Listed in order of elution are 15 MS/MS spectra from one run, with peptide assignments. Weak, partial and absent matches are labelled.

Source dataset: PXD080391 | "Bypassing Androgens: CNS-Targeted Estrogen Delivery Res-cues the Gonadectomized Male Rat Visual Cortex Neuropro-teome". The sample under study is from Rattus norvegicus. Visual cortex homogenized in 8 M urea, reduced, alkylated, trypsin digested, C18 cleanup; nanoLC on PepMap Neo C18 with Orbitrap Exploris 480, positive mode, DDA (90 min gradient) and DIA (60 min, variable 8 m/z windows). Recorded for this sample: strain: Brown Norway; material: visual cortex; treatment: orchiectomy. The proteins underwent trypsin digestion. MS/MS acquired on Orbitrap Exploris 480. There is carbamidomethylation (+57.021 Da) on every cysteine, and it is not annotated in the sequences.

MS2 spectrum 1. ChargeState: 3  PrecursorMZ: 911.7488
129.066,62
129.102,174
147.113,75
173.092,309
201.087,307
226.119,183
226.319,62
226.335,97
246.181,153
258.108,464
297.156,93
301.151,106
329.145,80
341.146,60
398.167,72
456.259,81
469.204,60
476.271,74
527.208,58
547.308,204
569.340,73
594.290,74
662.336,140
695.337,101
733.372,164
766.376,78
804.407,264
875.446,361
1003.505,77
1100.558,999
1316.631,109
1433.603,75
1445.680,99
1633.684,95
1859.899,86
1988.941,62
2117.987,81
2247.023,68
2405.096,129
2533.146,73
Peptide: AEGAGTEEEGTQKESEPQAAADATEVK
Estimated confidence: near certain, 99%
Runners-up: nothing close
Source protein: Brain acid soluble protein 1 (Basp1, Q05175)
Order taken from the database: A1-E2, G5-T6, G10-K13, S15-E16, T24-E25
Annotated peaks: 147.113 = y1, 246.181 = y2, 476.271 = y4, 547.308 = y5, 662.336 = y6, 733.372 = y7, 804.407 = y8, 875.446 = y9, 1003.505 = y10, 1100.558 = y11, 1316.631 = y13, 1445.680 = y14, 1859.899 = y18, 1988.941 = y19, 2117.987 = y20, 2247.023 = y21, 2405.096 = y23, 2533.146 = y25, 201.087 = b2, 258.108 = b3, 329.145 = b4, 1633.684 = b16, 129.102 = y1-H2O, 469.204 = b6-H2O, 173.092 = a2, 301.151 = a4, 129.066 = int GA, 226.119 = int PQ, 297.156 = int PQA

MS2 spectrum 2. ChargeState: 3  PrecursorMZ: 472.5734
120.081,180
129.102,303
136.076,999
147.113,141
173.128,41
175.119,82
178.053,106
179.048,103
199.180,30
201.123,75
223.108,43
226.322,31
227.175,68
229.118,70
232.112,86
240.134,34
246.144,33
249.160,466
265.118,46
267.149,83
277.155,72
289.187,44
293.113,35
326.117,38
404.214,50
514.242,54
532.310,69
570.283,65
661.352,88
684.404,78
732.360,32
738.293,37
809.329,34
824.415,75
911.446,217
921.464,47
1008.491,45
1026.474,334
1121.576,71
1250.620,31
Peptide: LYIDSYEKDAAK
Estimated confidence: near certain, 99%
Runners-up: nothing close
Source protein: Phosphoglucomutase-1 (Pgm1, P38652)
Order taken from the database: L1-Y2
Annotated peaks: 147.113 = y1, 289.187 = y3, 404.214 = y4, 532.310 = y5, 661.352 = y6, 824.415 = y7, 911.446 = y8, 1026.474 = y9, 570.283 = y10++, 277.155 = b2, 129.102 = y1-H2O, 201.123 = y2-NH3, 249.160 = a2, 229.118 = int ID, 265.118 = int YE-CO, 293.113 = int YE, 136.076 = imm. Y

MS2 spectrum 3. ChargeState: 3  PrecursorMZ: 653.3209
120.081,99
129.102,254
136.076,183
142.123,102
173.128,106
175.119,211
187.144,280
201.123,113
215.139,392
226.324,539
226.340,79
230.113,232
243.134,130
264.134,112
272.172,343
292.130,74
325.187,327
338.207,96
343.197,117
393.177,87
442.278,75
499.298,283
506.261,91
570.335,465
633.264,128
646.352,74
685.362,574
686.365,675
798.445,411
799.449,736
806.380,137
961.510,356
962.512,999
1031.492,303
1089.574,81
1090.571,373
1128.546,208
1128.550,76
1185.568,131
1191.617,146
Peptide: EIIAVSCGPPQCQETIR
Estimated confidence: very likely, 90%
Runners-up: nothing close
Source protein: Electron transfer flavoprotein subunit beta (Etfb, Q68FU3)
Order taken from the database: E1-I2, I3-C7, P10-Q11, Q13-I16
Annotated peaks: 175.119 = y1, 646.352 = y5, 806.380 = y6, 1031.492 = y8, 1128.546 = y9, 1185.568 = y10, 243.134 = b2, 338.207 = b3-H2O, 215.139 = a2
Probable second peptide in the scan: ITQYLDAGGIPR [z=2] - 272.172 = y2, 343.197 = b3, 442.278 = y4, 499.298 = y5, 506.261 = b4, 570.335 = y6, 685.362 = y7, 798.445 = y8, 961.510 = y9, 1089.574 = y10

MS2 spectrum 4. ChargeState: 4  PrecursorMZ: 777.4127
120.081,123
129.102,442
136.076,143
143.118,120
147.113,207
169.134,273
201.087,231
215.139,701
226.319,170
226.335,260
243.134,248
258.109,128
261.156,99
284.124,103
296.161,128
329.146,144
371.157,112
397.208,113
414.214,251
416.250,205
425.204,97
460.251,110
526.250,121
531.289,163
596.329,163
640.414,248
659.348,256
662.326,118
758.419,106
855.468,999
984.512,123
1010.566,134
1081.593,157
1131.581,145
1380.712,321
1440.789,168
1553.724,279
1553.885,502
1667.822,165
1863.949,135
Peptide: ELAEQLGLSTGEKEKLPGELEPVQAAQNK
Estimated confidence: very likely, 90%
Runners-up: nothing close
Source protein: Eukaryotic translation initiation factor 3 subunit G (Eif3g, Q5RK09)
Order taken from the database: E1-L2, A3-L16, P17-L20, A26-Q27
Annotated peaks: 147.113 = y1, 261.156 = y2, 460.251 = y4, 531.289 = y5, 659.348 = y6, 758.419 = y7, 855.468 = y8, 984.512 = y9, 1380.712 = y13, 243.134 = b2, 129.102 = y1-H2O, 296.161 = b3-H2O, 425.204 = b4-H2O, 215.139 = a2, 201.087 = int AE, 258.109 = int EQ, 284.124 = int PGE, 329.146 = int AEQ, 397.208 = int LPGE, 526.250 = int PGELE

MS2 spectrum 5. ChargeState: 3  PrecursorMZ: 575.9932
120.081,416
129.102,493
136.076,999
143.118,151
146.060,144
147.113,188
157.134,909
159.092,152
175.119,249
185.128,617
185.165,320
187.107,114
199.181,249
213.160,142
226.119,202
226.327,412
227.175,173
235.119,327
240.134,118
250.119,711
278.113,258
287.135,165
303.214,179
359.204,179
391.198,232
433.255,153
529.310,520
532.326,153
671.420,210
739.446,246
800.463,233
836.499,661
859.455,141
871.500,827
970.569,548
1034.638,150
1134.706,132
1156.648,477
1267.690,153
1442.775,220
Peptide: ALVSAQWVAEALKSPR
Estimated confidence: near certain, 99%
Runners-up: nothing close
Source protein: 3-mercaptopyruvate sulfurtransferase (Mpst, P97532)
Order taken from the database: A1-L2, S4-Q6, A11-K13, S14-P15
Annotated peaks: 175.119 = y1, 359.204 = y3, 671.420 = y6, 800.463 = y7, 871.500 = y8, 970.569 = y9, 1156.648 = y10, 1442.775 = y13, 185.128 = b2, 1267.690 = y11-NH3, 157.134 = a2, 287.135 = int SAQ, 159.092 = imm. W
Probable second peptide in the scan: NYLLVYYPHVVVPPLPEKR [z=4] - 278.113 = b2, 303.214 = y2, 391.198 = b3, 529.310 = y4, 739.446 = y6, 836.499 = y7, 1034.638 = y9

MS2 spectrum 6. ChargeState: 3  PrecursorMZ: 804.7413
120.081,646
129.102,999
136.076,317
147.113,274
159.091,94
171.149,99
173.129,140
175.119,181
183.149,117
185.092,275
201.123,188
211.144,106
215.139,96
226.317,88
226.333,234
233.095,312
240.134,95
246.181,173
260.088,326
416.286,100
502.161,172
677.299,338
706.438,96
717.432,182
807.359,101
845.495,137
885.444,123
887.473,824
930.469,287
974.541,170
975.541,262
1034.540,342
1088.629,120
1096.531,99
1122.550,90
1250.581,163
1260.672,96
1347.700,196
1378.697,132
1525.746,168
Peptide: DRYGGQPLFSEKFPTLWSGAR
Estimated confidence: very likely, 90%
Runners-up: nothing close
Source protein: Heterogeneous nuclear ribonucleoprotein U-like protein 2 (Hnrnpul2, A6HZV0)
Order taken from the database: D1-Q6, P7-E11, P14-A20
Annotated peaks: 175.119 = y1, 887.473 = y8, 1034.540 = y9, 677.299 = b6, 1250.581 = b11, 1525.746 = b13, 120.081 = imm. F, 136.076 = imm. Y, 159.091 = imm. W
Probable second peptide in the scan: EMSGDLEQGMLAVVK [z=2] - 147.113 = y1, 246.181 = y2, 416.286 = y4, 717.432 = y7, 845.495 = y8, 974.541 = y9

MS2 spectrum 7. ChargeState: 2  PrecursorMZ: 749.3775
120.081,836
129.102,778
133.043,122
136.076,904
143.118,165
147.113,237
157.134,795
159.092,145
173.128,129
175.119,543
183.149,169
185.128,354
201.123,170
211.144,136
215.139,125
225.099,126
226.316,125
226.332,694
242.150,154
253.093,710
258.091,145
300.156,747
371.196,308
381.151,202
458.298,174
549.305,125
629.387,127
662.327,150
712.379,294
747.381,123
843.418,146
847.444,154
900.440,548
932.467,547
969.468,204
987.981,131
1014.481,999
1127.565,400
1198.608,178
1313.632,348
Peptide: AIDALNGMFLNYR
Estimated confidence: near certain, 99%
Runners-up: nothing close
Source protein: Poly(A) binding protein, cytoplasmic 1-like 2A (Pabpc1l2b, A0A8I5ZSJ2)
Order taken from the database: A1-I2, F9-Y12
Annotated peaks: 175.119 = y1, 712.379 = y5, 843.418 = y6, 900.440 = y7, 1014.481 = y8, 1127.565 = y9, 1198.608 = y10, 1313.632 = y11, 185.128 = b2, 300.156 = b3, 371.196 = b4, 157.134 = a2, 120.081 = imm. F, 136.076 = imm. Y

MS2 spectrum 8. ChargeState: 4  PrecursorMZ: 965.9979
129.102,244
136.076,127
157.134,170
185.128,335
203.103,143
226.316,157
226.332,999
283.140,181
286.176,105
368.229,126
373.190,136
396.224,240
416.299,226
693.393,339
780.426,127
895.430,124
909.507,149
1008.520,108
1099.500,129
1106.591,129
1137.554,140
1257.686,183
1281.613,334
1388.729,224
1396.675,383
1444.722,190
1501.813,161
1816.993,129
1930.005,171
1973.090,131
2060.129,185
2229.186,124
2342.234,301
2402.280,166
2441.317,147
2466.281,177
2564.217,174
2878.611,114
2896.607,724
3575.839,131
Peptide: LATPTYGDLNHLVSATM(ox)SGVTTSLRFPGQLNADLRK
Estimated confidence: toss-up, 60%
Runners-up: another sequence or form - toss-up, 40%
Annotated peaks: 416.299 = y3, 1816.993 = y16, 1973.090 = y18, 2060.129 = y19, 2466.281 = y23, 3575.839 = y33, 185.128 = b2, 286.176 = b3, 129.102 = y1-H2O, 2402.280 = y23-CH4SO, 157.134 = a2, 136.076 = imm. Y

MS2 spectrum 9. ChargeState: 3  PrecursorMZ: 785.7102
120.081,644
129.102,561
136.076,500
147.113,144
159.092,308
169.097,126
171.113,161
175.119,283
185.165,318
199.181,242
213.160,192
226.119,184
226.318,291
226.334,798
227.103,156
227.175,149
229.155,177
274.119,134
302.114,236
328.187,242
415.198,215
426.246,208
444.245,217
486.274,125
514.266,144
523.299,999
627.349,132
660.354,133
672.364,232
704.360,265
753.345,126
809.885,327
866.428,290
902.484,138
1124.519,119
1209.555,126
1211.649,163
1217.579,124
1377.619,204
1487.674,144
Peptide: GPFELEAFYSDPQAVPYPEAK
Estimated confidence: toss-up, 60%
Runners-up: another sequence or form - toss-up, 40%
Annotated peaks: 147.113 = y1, 444.245 = y4, 704.360 = y6, 129.102 = y1-H2O, 120.081 = imm. F, 136.076 = imm. Y

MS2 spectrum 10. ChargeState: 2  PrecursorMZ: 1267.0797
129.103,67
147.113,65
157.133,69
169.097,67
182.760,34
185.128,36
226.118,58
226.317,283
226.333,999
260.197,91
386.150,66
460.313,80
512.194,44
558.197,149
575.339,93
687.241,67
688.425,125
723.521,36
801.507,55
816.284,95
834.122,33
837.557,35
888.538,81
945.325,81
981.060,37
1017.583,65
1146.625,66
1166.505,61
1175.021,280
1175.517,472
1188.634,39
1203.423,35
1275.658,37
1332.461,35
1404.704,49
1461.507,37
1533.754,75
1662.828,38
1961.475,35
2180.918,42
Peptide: AIPAGCGDEEEEEEESILDTVLK
Estimated confidence: near certain, 99%
Runners-up: nothing close
Source protein: Complexin-2 (Cplx2, P84087)
Order taken from the database: A1-I2, P3-A4, G5-E10, T20-V21
Annotated peaks: 147.113 = y1, 260.197 = y2, 460.313 = y4, 575.339 = y5, 688.425 = y6, 801.507 = y7, 888.538 = y8, 1017.583 = y9, 1146.625 = y10, 1275.658 = y11, 1404.704 = y12, 1533.754 = y13, 2180.918 = y19, 1175.021 = y21++, 185.128 = b2, 129.103 = y1-H2O, 1166.505 = y21-NH3++, 157.133 = a2, 226.118 = int PAG, 386.150 = int PAGC, 558.197 = int PAGCGD, 1175.517 = y21++ M+1

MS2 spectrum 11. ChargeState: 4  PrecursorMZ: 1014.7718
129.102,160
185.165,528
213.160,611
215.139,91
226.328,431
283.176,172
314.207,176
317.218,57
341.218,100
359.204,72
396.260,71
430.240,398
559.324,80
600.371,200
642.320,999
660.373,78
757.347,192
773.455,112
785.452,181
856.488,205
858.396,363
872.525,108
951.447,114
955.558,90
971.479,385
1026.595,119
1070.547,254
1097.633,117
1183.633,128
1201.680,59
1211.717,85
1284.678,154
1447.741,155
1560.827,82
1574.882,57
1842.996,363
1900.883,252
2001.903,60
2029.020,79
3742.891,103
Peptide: VLTPTQVM(ox)NRPSSISWDGLDPGKLYTLVLTDPDAPSR
Estimated confidence: very likely, 90%
Runners-up: nothing close
Source protein: Phosphatidylethanolamine-binding protein 1 (Pebp1, P31044)
Order taken from the database: V1-L2, P4-D20, P21-K23, P32-D33, P35-R37
Annotated peaks: 359.204 = y3, 430.240 = y4, 642.320 = y6, 757.347 = y7, 858.396 = y8, 971.479 = y9, 1070.547 = y10, 1183.633 = y11, 1284.678 = y12, 1447.741 = y13, 1560.827 = y14, 1842.996 = y17, 3742.891 = y34, 213.160 = b2, 314.207 = b3, 185.165 = a2, 215.139 = int LT, 283.176 = int PGK, 396.260 = int PGKL, 559.324 = int PGKLY, 660.373 = int PGKLYT
Probable second peptide in the scan: LVQIEYALAAVAGGAPSVGIK [z=2] - 317.218 = y3, 341.218 = b3, 600.371 = y6, 785.452 = y9, 856.488 = y10, 955.558 = y11, 1026.595 = y12, 1097.633 = y13

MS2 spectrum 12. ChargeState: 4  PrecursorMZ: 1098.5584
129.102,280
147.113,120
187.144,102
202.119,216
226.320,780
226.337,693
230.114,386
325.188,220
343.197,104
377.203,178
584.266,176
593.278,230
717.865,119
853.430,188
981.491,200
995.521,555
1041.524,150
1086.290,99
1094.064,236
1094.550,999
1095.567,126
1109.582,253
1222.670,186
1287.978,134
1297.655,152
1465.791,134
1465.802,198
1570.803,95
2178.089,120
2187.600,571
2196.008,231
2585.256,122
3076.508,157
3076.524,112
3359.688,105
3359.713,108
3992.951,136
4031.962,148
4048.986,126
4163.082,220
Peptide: QTIGNSCGTIGLIHAVANNQDKLEFEDGSVLKQFLSETEK
Estimated confidence: very likely, 90%
Runners-up: nothing close
Source protein: Ubiquitin carboxyl-terminal hydrolase isozyme L1 (Uchl1, Q00981)
Order taken from the database: Q1-T2, G4-I10, G11-I13, H14-D27, G28-V30, F34-L35, S36-E37, T38-E39
Annotated peaks: 147.113 = y1, 377.203 = y3, 593.278 = y5, 853.430 = y7, 981.491 = y8, 1109.582 = y9, 1222.670 = y10, 1465.791 = y13, 3076.524 = y27, 3359.713 = y30, 4048.986 = y37, 230.114 = b2, 343.197 = b3, 129.102 = y1-H2O, 1041.524 = y18-NH3++, 4031.962 = y37-NH3, 325.188 = b3-H2O, 584.266 = b6-NH3, 1297.655 = b13-H2O, 717.865 = b14-H2O++, 202.119 = a2

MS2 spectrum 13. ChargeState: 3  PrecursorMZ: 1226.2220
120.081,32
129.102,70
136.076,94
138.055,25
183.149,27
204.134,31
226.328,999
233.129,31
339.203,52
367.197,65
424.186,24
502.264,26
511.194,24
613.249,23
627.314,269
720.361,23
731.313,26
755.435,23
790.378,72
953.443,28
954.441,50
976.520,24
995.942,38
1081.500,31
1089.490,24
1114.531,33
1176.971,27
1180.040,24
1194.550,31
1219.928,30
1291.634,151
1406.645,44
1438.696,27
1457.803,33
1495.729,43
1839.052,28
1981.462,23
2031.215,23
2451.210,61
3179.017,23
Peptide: DEDKDKVGNIEYFGM(ox)GGFYGFPLQYYPYYGK
Estimated confidence: very likely, 90%
Runners-up: nothing close
Source protein: Sodium/potassium-transporting ATPase subunit beta-1 (Atp1b1, P07340)
Order taken from the database: D1-K6, V7-I10, E11-Y12, F13-Y19, P22-L23, P27-Y28, G30-K31
Annotated peaks: 204.134 = y2, 367.197 = y3, 627.314 = y5, 790.378 = y6, 953.443 = y7, 1081.500 = y8, 1291.634 = y10, 1438.696 = y11, 1495.729 = y12, 731.313 = b6, 1114.531 = b10, 1406.645 = b12, 129.102 = y1-H2O, 339.203 = int PLQ, 424.186 = int YYP, 502.264 = int PLQY, 120.081 = imm. F, 136.076 = imm. Y

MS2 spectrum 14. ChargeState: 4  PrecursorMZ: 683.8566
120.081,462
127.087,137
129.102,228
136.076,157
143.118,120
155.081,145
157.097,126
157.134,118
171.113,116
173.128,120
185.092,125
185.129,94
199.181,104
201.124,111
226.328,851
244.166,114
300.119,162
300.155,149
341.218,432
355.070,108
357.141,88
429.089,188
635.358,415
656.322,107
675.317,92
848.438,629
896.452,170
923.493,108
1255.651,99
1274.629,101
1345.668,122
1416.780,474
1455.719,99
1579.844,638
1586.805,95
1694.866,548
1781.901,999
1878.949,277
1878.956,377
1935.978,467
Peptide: VDNTTIEFLLLQASDGIHHWTPPK
Estimated confidence: toss-up, 60%
Runners-up: another sequence or form - toss-up, 40%
Annotated peaks: 244.166 = y2, 341.218 = y3, 171.113 = y3++, 1274.629 = y11, 1345.668 = y12, 1586.805 = y14, 129.102 = y1-H2O, 1455.719 = y13-H2O, 120.081 = imm. F
Probable second peptide in the scan: LGPSDYFGEIALLMNRPR [z=3] - 1416.780 = y12, 1579.844 = y13, 1694.866 = y14, 1781.901 = y15, 1878.956 = y16, 1935.978 = y17

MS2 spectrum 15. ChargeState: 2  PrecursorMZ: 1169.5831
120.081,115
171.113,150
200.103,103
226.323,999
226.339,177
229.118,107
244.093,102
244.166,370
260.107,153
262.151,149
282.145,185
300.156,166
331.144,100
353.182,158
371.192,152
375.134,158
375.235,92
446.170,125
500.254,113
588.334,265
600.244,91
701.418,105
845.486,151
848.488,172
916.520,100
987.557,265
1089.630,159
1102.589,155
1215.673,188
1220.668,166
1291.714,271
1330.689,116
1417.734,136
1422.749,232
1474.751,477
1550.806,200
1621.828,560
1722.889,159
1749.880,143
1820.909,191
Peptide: EVAAFAQFGSDLDAATQQLLSR
Estimated confidence: near certain, 99%
Runners-up: nothing close
Order taken from the database: E1-V2, T16-L19, S21-R22
Annotated peaks: 262.151 = y2, 375.235 = y3, 845.486 = y7, 916.520 = y8, 987.557 = y9, 1102.589 = y10, 1215.673 = y11, 1330.689 = y12, 1417.734 = y13, 1474.751 = y14, 1621.828 = y15, 1749.880 = y16, 1820.909 = y17, 229.118 = b2, 300.156 = b3, 371.192 = b4, 282.145 = b3-H2O, 353.182 = b4-H2O, 500.254 = b5-H2O, 171.113 = int VA, 200.103 = int AQ, 120.081 = imm. F